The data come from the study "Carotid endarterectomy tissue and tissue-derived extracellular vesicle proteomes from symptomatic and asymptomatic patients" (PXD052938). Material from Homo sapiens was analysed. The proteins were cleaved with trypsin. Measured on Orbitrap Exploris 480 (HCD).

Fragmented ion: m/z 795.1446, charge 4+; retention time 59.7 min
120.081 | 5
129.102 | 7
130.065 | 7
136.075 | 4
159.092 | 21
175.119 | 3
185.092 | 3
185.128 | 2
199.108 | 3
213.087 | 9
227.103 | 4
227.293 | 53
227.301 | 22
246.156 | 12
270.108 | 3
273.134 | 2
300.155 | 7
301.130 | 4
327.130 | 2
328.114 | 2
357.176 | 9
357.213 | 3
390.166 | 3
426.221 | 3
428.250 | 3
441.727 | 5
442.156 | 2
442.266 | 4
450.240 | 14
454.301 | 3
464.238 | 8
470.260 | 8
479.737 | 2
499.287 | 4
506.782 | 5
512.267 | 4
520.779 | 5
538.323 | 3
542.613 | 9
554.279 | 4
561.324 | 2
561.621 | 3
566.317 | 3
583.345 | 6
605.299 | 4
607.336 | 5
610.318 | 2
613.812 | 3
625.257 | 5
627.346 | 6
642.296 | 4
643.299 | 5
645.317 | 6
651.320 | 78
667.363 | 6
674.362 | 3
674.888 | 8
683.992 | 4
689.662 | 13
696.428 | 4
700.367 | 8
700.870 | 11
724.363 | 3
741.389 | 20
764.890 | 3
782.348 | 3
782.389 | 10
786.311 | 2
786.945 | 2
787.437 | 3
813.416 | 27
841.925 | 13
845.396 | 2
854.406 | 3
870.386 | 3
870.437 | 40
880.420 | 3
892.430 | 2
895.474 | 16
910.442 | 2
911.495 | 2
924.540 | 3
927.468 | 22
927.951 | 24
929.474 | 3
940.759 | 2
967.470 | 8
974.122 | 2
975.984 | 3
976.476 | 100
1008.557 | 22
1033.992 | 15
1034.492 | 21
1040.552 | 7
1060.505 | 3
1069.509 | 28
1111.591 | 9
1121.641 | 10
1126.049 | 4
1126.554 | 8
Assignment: KIDAAQNWLADPN(deam)GGPEGEEQIRGALAEAR (99%)
Modifications: deamidation on N13
Elemental formula: C135H213N41O48
Monoisotopic mass: 3176.5487 Da
Error: +0.2 ppm
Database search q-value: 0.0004
Precursor neutral mass: 3176.549 Da
Order taken from the database: K1-D3, G18-E19, E20-E28
Fragment matches:
immonium W	159.09
y1	175.12
internal DP-CO	185.09
internal LA	185.13
internal PE-CO	199.11
internal DP	213.09
internal PE	227.10
y2	246.16
internal PN(deam)G	270.11
internal NW-CO	273.13
internal IDA	300.16
internal NW	301.13
internal PN(deam)GG	327.13
internal DPN(deam)	328.11
b3	357.21
b4	428.25
b8^2	464.24
b5	499.29
b9-NH3^2	512.27
b9^2	520.78
y15^3	542.61
y16^3	561.62
b11-NH3^2	605.30
y11^2	607.34
b6-NH3	610.32
b11^2	613.81
b6	627.35
y19^3	651.32
y20^3	689.66
y13^2	700.37
y13^2 isotope	700.87
b7-NH3	724.36
b7	741.39
y14^2	764.89
y15^2	813.42
y16^2	841.93
y17^2	870.44
b8-NH3	910.44
b8	927.47
y18^2	927.95
y19-H2O^2	967.47
y19^2	976.48
y20^2	1033.99
y20^2 isotope	1034.49
b9	1040.55
y21-H2O^2	1060.51
y21^2	1069.51
b10	1111.59
y22^2	1126.05
y22^2 isotope	1126.55